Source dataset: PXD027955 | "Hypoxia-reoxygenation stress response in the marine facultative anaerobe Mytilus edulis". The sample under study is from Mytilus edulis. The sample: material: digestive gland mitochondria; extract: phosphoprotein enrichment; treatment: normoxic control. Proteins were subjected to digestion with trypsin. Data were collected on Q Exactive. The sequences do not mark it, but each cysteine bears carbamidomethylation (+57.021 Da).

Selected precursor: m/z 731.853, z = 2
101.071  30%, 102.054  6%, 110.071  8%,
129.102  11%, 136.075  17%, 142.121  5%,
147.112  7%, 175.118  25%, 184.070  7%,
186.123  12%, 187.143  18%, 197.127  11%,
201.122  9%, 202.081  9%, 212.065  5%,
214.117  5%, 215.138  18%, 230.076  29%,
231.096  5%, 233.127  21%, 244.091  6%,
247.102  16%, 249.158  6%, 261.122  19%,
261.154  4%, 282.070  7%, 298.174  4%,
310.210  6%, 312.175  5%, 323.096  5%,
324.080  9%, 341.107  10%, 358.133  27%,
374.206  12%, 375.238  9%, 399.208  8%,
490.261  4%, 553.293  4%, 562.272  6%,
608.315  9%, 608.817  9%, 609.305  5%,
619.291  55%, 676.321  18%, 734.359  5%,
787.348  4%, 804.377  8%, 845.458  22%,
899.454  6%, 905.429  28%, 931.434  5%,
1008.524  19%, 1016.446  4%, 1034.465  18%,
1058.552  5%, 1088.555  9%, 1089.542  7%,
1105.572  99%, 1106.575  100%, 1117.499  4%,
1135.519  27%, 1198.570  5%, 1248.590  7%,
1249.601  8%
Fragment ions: 1106.58 -> y9 isotope, 1105.57 -> y9, 619.29 -> y5, 101.07 -> Q immonium, 230.08 -> b2, 358.13 -> b3, 175.12 -> y1, 845.46 -> y7, 233.13 -> PY-CO internal, 261.12 -> PY internal, 1008.52 -> y8, 136.08 -> Y immonium, 374.21 -> PYI internal, 341.11 -> b3-NH3, 202.08 -> a2, 608.82 -> y10-H2O++ isotope, 608.32 -> y10-H2O++, 1088.56 -> y9-NH3, 110.07 -> H immonium, 399.21 -> y3, 244.09 -> DQ internal, 562.27 -> y4, 212.07 -> b2-H2O, 312.18 -> y2, 553.29 -> y9++
First choice: NDQPYILGYSHR
Confidence: 99%
Modified residues: none | Monoisotopic mass: 1461.7001 Da | Explained intensity: 62% | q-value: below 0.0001 | Protein: C1q domain-containing protein (MEDL_33715, A0A8S3SJ05) | Protein positions: 206-217 | Precursor neutral mass: 1461.691 Da | Order taken from the database: N1-D2